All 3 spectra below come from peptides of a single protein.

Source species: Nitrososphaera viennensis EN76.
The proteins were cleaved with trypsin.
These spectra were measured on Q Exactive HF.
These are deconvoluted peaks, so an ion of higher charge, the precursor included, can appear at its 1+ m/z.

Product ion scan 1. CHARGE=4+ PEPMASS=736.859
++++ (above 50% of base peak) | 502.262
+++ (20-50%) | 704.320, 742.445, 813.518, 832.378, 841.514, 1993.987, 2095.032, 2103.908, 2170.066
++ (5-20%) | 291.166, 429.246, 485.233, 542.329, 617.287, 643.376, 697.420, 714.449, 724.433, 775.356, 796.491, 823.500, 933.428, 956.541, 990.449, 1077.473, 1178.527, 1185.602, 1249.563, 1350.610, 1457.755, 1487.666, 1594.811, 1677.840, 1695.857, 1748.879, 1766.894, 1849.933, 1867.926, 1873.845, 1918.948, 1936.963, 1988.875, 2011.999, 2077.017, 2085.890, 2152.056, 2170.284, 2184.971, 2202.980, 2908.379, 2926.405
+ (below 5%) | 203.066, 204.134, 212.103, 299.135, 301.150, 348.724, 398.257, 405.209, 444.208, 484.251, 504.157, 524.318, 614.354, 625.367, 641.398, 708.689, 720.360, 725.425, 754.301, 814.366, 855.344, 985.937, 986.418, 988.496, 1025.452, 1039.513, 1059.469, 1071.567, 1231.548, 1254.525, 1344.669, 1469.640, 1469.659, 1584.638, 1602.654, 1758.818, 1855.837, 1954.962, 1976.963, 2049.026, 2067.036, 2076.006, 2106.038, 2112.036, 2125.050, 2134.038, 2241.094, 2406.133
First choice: KGDKLTVVN[+0.9840]DDSAIHTATSGTGASDPNSGK
Conf.: 99%
Other possibilities: -
Peak identities: 203.066: internal DS, 204.134: y2, 212.103: internal PN, 291.166: y3, 299.135: internal PNS, 301.150: b3, 405.209: y4, 429.246: b4, 484.251: y5-H2O, 485.233: y5-NH3, 502.262: y5, 524.318: b5-H2O, 542.329: b5, 617.287: y6, 625.367: b6-H2O, 643.376: b6, 704.320: y7, 714.449: a7, 724.433: b7-H2O, 725.425: b7-NH3, 742.445: b7, 775.356: y8, 813.518: a8, 814.366: y9-H2O, 823.500: b8-H2O, 832.378: y9, 841.514: b8, 933.428: y10, 956.541: b9, 985.937: y21-H2O++, 990.449: y11, 1059.469: y12-H2O, 1071.567: b10, 1077.473: y12, 1178.527: y13, 1231.548: y14-H2O, 1249.563: y14, 1344.669: b13, 1350.610: y15, 1457.755: b14, 1469.659: y16-H2O, 1487.666: y16, 1594.811: b15, 1677.840: b16-H2O, 1695.857: b16, 1748.879: b17-H2O, 1758.818: y19, 1766.894: b17, 1849.933: b18-H2O, 1855.837: y20-H2O, 1867.926: b18, 1873.845: y20, 1936.963: b19-H2O, 1954.962: b19, 1988.875: y21, 1993.987: b20-H2O, 2011.999: b20, 2085.890: y22-H2O, 2095.032: b21-H2O, 2103.908: y22, 2152.056: b22-H2O, 2170.066: b22, 2184.971: y23-H2O, 2202.980: y23, 2241.094: b23

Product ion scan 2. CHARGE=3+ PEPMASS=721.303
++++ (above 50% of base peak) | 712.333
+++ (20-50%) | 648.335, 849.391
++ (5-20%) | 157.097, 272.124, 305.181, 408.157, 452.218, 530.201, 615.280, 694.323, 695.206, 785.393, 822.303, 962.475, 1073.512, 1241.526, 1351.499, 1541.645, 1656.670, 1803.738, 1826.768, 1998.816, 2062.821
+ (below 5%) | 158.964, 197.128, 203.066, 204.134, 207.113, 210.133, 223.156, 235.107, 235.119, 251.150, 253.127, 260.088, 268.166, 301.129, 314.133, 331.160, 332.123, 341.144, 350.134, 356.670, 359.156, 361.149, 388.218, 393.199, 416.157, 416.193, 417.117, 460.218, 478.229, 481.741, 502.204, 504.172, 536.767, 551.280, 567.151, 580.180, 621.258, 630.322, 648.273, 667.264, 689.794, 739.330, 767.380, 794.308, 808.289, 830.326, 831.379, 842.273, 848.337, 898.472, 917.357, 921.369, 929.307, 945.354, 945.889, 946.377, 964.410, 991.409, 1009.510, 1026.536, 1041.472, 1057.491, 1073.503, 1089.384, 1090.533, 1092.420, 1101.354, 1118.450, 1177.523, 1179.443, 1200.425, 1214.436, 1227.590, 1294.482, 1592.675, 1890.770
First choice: VGDSFDYHC[+47.9847]QLHPYM[+15.9949]TGK
Conf.: 90%
Other possibilities: -
Peak identities: 157.097: b2, 203.066: internal DS, 204.134: y2, 207.113: internal SF-CO, 223.156: internal LH-CO, 235.107: internal SF, 235.119: internal HP, 251.150: internal LH, 260.088: internal GDS, 272.124: b3, 301.129: internal YH, 305.181: y3, 331.160: a4, 332.123: internal DSF-H2O, 341.144: b4-H2O, 350.134: internal DSF, 356.670: y6++, 359.156: b4, 388.218: y4-CH4SO, 408.157: internal PYM[+15.9949], 416.157: internal DYH, 416.193: y7-H2O++, 417.117: internal HC[+47.9847]Q, 452.218: y4, 481.741: y8++, 530.201: internal HC[+47.9847]QL, 536.767: y9-H2O++, 551.280: y5-CH4SO, 567.151: internal DYHC[+47.9847], 580.180: internal YHC[+47.9847]Q, 615.280: y5, 648.335: y6-CH4SO, 689.794: y11++, 694.323: y6-H2O, 712.333: y6, 785.393: y7-CH4SO, 831.379: y7-H2O, 849.391: y7, 898.472: y8-CH4SO, 921.369: b8, 945.889: y15++, 962.475: y8, 1026.536: y9-CH4SO, 1073.512: y9-NH3, 1090.533: y9, 1177.523: y10-CH4SO, 1200.425: b10, 1241.526: y10, 1541.645: y12, 1592.675: y13-CH4SO, 1656.670: y13, 1803.738: y14, 1826.768: y15-CH4SO, 1890.770: y15, 1998.816: y17-CH4SO, 2062.821: y17

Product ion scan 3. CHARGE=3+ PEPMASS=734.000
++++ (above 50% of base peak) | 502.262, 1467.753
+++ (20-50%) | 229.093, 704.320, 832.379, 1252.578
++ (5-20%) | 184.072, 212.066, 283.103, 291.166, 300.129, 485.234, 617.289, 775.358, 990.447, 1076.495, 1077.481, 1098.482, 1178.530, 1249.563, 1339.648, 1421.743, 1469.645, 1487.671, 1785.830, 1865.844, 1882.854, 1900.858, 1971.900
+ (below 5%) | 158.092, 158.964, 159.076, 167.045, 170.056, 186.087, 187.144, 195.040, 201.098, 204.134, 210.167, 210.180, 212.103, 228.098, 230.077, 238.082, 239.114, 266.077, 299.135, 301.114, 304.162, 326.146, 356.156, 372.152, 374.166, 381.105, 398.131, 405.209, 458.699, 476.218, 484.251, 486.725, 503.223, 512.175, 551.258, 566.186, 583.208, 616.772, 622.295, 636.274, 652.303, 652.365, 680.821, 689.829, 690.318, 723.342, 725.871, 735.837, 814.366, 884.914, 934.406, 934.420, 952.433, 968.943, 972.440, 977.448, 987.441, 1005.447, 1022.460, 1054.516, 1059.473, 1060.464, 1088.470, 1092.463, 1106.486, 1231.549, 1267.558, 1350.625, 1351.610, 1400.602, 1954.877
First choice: NNADNAIHTATSGTGASDPNSGK
Conf.: 99%
Other possibilities: -
Peak identities: 158.092: internal NA-CO, 159.076: internal GT, 186.087: internal NA, 201.098: a2, 204.134: y2, 212.066: b2-NH3, 212.103: internal PN, 229.093: b2, 230.077: internal DN, 239.114: internal HT, 283.103: b3-NH3, 291.166: y3, 299.135: internal PNS, 300.129: b3, 301.114: internal NAD, 356.156: internal PNSG, 372.152: internal ADNA, 398.131: b4-NH3, 405.209: y4, 458.699: y10-NH3++, 476.218: b9++, 484.251: y5-H2O, 485.234: y5-NH3, 486.725: y11-H2O++, 502.262: y5, 503.223: b10-NH3++, 512.175: b5-NH3, 583.208: b6-NH3, 616.772: y14-NH3++, 617.289: y6, 704.320: y7, 775.358: y8, 814.366: y9-H2O, 832.379: y9, 884.914: y19-NH3++, 934.406: b9-NH3, 972.440: y11-H2O, 977.448: y21-H2O++, 990.447: y11, 1005.447: b10-NH3, 1022.460: b10, 1059.473: y12-H2O, 1060.464: y12-NH3, 1077.481: y12, 1106.486: b11-NH3, 1178.530: y13, 1231.549: y14-H2O, 1249.563: y14, 1267.558: b13, 1487.671: y16, 1785.830: y19, 1882.854: y20-H2O, 1900.858: y20, 1954.877: y21-NH3, 1971.900: y21

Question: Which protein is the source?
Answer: Putative blue (Type 1) copper domain protein (NVIE_027550, A0A060HVG4).

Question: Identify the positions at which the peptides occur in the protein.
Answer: NNADNAIHTATSGTGASDPNSGK (105-127), VGDSFDYHCQLHPYMTGK (150-167), KGDKLTVVNDDSAIHTATSGTGASDPNSGK (213-242).

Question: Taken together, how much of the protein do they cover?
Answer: Residues covered: 71; residues in the protein: 284; coverage: 25%.